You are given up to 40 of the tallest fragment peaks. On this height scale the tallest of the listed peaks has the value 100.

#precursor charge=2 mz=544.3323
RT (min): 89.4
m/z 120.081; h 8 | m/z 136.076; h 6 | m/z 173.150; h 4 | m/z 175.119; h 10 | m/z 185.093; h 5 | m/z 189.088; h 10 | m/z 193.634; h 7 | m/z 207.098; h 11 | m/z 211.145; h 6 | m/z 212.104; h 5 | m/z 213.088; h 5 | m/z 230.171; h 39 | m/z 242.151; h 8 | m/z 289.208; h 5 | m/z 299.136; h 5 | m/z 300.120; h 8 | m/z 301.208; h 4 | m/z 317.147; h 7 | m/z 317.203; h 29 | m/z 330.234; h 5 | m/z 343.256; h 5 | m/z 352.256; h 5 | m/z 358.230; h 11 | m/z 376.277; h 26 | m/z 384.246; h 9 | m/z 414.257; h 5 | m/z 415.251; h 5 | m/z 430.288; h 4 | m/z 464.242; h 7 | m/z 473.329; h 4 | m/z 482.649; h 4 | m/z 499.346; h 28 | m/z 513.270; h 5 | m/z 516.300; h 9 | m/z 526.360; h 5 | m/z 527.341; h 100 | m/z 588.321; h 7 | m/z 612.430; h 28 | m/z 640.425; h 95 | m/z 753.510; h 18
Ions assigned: {"207.098": "y2", "317.203": "b1", "414.257": "b2", "527.341": "b3", "640.425": "b4", "753.510": "b5", "189.088": "y2-H2O", "317.147": "y3-H2O", "289.208": "a1", "499.346": "a3", "612.430": "a4", "211.145": "internal-PI", "242.151": "internal-LQ", "230.171": "whole tag"}
Rank 1: [TMT6plex]-SPIILQTS (99%)
Modifications: a TMT 6/10/11-plex tag on the N-terminus
Elemental formula: C46[13C]4H87N10[15N]O15
Calculated mass: 1086.6488 Da
Error: +1.2 ppm
Bond coverage: 6 of 7
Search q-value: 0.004
Taxon: Saccharomyces cerevisiae
Neutral mass: 1086.650 Da

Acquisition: Organism: Saccharomyces cerevisiae. The sample: strain: BY4743 (diploid); material: isolated nuclei. Enzyme used for proteolysis: trypsin. MS/MS acquired on Q Exactive.